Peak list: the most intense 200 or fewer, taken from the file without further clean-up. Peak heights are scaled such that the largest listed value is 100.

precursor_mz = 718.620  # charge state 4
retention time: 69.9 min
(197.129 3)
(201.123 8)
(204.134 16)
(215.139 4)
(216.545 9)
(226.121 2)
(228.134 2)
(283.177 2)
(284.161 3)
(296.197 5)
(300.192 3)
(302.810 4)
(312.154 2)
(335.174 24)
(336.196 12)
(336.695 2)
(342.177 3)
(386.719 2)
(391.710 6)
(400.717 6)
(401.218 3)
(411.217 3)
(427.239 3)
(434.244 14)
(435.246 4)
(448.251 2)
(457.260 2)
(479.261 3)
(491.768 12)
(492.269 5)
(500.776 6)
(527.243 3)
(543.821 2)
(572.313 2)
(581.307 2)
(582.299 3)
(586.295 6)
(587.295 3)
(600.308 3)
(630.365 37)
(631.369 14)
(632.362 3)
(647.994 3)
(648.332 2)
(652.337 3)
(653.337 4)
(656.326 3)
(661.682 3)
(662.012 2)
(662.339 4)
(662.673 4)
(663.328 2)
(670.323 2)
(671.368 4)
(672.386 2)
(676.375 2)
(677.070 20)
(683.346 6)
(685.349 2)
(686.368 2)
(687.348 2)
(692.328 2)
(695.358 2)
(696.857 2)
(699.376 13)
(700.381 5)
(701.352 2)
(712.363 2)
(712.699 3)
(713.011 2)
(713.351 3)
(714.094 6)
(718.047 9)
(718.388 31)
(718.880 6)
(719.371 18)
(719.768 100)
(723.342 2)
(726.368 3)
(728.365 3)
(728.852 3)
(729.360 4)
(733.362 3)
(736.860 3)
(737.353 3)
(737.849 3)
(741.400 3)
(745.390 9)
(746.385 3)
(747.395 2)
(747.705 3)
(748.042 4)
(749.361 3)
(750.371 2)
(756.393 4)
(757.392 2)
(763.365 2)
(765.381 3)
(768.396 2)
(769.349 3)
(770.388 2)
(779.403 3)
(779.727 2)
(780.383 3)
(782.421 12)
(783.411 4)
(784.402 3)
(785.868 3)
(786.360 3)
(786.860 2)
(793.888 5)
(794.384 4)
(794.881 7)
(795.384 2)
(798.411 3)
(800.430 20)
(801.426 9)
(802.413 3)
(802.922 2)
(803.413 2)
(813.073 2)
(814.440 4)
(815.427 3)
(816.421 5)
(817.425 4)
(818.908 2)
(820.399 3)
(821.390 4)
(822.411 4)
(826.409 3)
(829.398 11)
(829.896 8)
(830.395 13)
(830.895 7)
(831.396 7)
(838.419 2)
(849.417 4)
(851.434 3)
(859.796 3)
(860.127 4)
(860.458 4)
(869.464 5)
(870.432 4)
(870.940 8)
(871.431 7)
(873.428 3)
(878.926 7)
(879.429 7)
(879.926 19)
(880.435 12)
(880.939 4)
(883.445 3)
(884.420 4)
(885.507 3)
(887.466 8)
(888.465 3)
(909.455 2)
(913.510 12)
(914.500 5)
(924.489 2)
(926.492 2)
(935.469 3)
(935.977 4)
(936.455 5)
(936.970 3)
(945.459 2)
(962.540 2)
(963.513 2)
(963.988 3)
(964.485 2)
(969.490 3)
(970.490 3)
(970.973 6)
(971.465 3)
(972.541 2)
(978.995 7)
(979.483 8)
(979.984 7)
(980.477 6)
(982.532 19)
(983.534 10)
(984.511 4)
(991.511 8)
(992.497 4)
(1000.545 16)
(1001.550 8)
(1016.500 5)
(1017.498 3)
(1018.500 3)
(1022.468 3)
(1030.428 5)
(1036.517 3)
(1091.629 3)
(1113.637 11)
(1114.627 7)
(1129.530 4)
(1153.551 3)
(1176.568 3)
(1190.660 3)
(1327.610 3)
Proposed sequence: VTDRNITLSLVANPSHLEAADPVVMGK plus an aluminium ion in place of three protons (+23.958 Da), site not determined
Posterior probability: 0.90
Protein: 2-oxoglutarate dehydrogenase complex component E1 (Ogdh, Q60597) | Position in protein: 361-387
Peak identities: 204.134 (y2), 335.174 (y3), 434.244 (y4), 630.365 (y6), 745.390 (y7), 816.421 (y8), 887.466 (y9), 1153.551 (y11), 737.849 (y14++), 794.881 (y15++), 830.395 (y16++), 879.926 (y17++), 936.455 (y18++), 1036.517 (y20++), 201.123 (b2), 586.295 (b5), 699.376 (b6), 800.430 (b7), 400.717 (b7++), 913.510 (b8), 457.260 (b8++), 1000.545 (b9), 500.776 (b9++), 1113.637 (b10), 662.339 (b18+++), 780.383 (b22+++), 728.365 (y7-NH3), 798.411 (y8-H2O), 869.464 (y9-H2O), 870.432 (y9-NH3), 1022.468 (y10-H2O), 728.852 (y14-H2O++), 785.868 (y15-H2O++), 786.360 (y15-NH3++), 821.390 (y16-H2O++), 970.973 (y19-H2O++), 782.421 (b7-H2O), 391.710 (b7-H2O++), 448.251 (b8-H2O++), 982.532 (b9-H2O), 491.768 (b9-H2O++), 972.541 (a9), 197.129 (int. PV), 215.139 (int. IT), 228.134 (int. NI), 296.197 (int. PVV), 300.192 (int. SLV), 312.154 (int. DPV), 427.239 (int. PVVM), 401.218 (b7++ M+1), 435.246 (y4 M+1), 492.269 (b9-H2O++ M+1), 587.295 (b5 M+1), 631.369 (y6 M+1), 662.673 (b18+++ M+1), 700.381 (b6 M+1), 729.360 (y14-H2O++ M+1), 786.860 (y15-NH3++ M+1), 795.384 (y15++ M+1), 817.425 (y8 M+1), 830.895 (y16++ M+1), 831.396 (y16++ M+2), 880.435 (y17++ M+1), 880.939 (y17++ M+2), 888.465 (y9 M+1), 983.534 (b9-H2O M+1), 1001.550 (b9 M+1)

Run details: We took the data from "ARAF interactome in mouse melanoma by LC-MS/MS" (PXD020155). Sample organism: Mus musculus. Sample details: strain: NRAS-mutated mouse melanoma cells; material: cultured melanoma cells; medium: HAM F-12 with 10% fetal bovine serum; extract: anti-ARAF immunoprecipitation, on-bead tryptic digest. For digestion, trypsin was used. The instrument in this experiment was Q Exactive HF-X; ions were fragmented by HCD.